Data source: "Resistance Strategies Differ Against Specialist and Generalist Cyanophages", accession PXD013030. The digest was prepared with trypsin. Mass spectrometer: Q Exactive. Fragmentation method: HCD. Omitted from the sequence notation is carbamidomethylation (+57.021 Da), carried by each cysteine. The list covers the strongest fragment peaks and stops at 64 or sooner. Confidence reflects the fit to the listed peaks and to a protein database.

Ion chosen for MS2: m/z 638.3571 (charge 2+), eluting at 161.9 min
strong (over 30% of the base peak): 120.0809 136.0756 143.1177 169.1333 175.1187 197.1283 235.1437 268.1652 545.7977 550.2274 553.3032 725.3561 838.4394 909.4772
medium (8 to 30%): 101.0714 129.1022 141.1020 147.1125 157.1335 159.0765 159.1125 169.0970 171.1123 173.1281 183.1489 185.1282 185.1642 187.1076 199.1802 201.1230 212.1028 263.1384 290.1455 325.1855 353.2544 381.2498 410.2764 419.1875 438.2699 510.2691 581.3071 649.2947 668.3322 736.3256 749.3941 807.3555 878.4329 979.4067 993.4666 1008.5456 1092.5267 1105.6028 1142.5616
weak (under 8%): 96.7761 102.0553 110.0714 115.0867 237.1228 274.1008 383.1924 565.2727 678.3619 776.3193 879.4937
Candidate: GIPVALGSAFTSR (99%)
Modified residues: none
Chemical formula: C57H94N16O17
Calculated mass: 1274.6983 Da
Error: +1.1 ppm
Intensity explained: 60%
Bonds covered: 9 of 12
Stretches of unproven order: G1-I2, F10-S12
Ion assignments:
120.0809  immonium F
143.1177  a2
157.1335  int(AL-CO)
159.0765  int(SA)
169.1333  int(PV-CO)
171.1123  b2
175.1187  y1
185.1282  int(AL)
197.1283  int(PV)
268.1652  b3
381.2498  int(IPVA)
410.2764  a5
438.2699  b5
510.2691  y4
553.3032  y11²⁺
581.3071  y5
668.3322  y6
725.3561  y7
838.4394  y8
909.4772  y9
1008.5456  y10
1105.6028  y11